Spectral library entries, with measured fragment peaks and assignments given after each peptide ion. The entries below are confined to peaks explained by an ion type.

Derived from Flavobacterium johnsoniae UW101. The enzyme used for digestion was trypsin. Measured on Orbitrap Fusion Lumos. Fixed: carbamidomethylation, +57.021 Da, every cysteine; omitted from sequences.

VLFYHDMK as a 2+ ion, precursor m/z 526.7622
129.101 = 100.0 "y1-H2O"
840.366 = 79.6 "y6"
185.164 = 74.4 "a2"
120.080 = 68.4 "Imm-F"
213.159 = 41.8 "b2"
563.222 = 35.4 "int(FYHD)"
147.112 = 33.5 "y1"
693.298 = 33.2 "y5"
530.236 = 29.7 "y4"
278.151 = 22.5 "y2"
953.451 = 18.7 "y7"
448.196 = 17.7 "int(FYH)"
416.154 = 15.8 "int(YHD)"
110.070 = 14.7 "Imm-H"
130.085 = 14.3 "y1-NH3"
477.228 = 14.0 "y7²⁺"
393.180 = 12.4 "y3"
136.075 = 10.1 "Imm-Y"
Certainty: almost certain, 99%

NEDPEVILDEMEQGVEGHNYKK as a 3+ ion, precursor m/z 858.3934
227.101 = 100.0 "int(PE)"
326.170 = 98.1 "int(PEV)"
244.092 = 95.4 "b2"
216.097 = 65.8 "a2"
1031.521 = 64.5 "y9"
342.128 = 55.3 "int(EDP)"
746.391 = 53.6 "y6"
226.081 = 53.5 "b2-H2O"
227.065 = 50.0 "b2-NH3"
359.118 = 44.8 "b3"
875.433 = 44.4 "y7"
1663.730 = 39.4 "y14"
1108.531 = 37.2 "y19²⁺ M+1"
1288.620 = 34.6 "y11"
945.952 = 33.5 "y16²⁺ M+1"
888.910 = 32.0 "y15²⁺"
441.196 = 31.1 "int(DPEV)"
1776.812 = 30.0 "y15"
1142.548 = 29.5 "y10-NH3"
439.253 = 28.3 "int(PEVI)"
342.091 = 27.5 "b3-NH3"
199.106 = 24.6 "int(PE-CO)"
1419.657 = 23.8 "y12"
1108.028 = 21.6 "y19²⁺"
229.117 = 21.4 "int(EV)"
1548.700 = 21.1 "y13"
945.453 = 21.1 "y16²⁺"
342.200 = 19.7 "int(EVI)"
689.370 = 19.2 "y5"
974.503 = 18.3 "y8"
1159.578 = 18.1 "y10"
832.869 = 18.0 "y14²⁺ M+1"
667.363 = 16.0 "int(PEVILD)"
213.086 = 16.0 "int(DP)"
552.312 = 15.5 "y4"
358.159 = 15.3 "int(LDE)"
1889.896 = 13.5 "y16"
245.076 = 13.4 "int(ED)"
832.369 = 13.3 "y14²⁺"
994.985 = 13.0 "y17²⁺"
275.206 = 11.8 "y2"
438.270 = 11.6 "y3"
185.091 = 11.5 "int(DP-CO)"
1270.605 = 11.3 "y11-H2O"
341.108 = 10.8 "b3-H2O"
774.854 = 10.2 "y13²⁺"
376.115 = 10.2 "int(DEM)"
Certainty: almost certain, 99%

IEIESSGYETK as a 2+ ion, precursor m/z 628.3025
243.133 = 100.0 "b2"
215.138 = 90.7 "a2"
1013.472 = 58.2 "y9"
771.347 = 57.8 "y7"
900.389 = 53.6 "y8"
684.318 = 21.1 "y6"
147.112 = 20.6 "y1"
1142.515 = 19.8 "y10"
597.287 = 17.6 "y5"
129.101 = 13.5 "y1-H2O"
359.189 = 13.5 "y3-H2O"
248.160 = 7.8 "y2"
136.075 = 7.0 "Imm-Y"
130.085 = 6.7 "y1-NH3"
Certainty: almost certain, 99%